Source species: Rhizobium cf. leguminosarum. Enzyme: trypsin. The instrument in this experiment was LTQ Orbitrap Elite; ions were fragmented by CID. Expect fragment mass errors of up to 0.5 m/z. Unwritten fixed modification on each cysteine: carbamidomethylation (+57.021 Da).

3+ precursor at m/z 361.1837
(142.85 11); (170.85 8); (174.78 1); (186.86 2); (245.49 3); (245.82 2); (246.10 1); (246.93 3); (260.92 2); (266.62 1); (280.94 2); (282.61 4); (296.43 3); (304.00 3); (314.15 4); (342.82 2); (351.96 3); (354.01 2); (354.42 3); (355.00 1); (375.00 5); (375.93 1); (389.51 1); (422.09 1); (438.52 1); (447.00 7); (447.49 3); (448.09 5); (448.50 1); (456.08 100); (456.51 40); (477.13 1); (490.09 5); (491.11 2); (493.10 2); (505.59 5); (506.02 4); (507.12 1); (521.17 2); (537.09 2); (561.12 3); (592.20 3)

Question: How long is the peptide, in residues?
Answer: 11 amino acid residues.

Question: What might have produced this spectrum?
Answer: AVAHAAADAER [0.99]

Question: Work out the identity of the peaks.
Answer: 142.85 -> a2, 245.49 -> y4++, 304.00 -> y2, 351.96 -> y7++, 354.01 -> b8++, 375.00 -> y3, 375.93 -> y3 isotope, 456.08 -> y9++, 490.09 -> y4, 491.11 -> y4 isotope, 505.59 -> y10++, 521.17 -> b6, 561.12 -> y5, 592.20 -> b7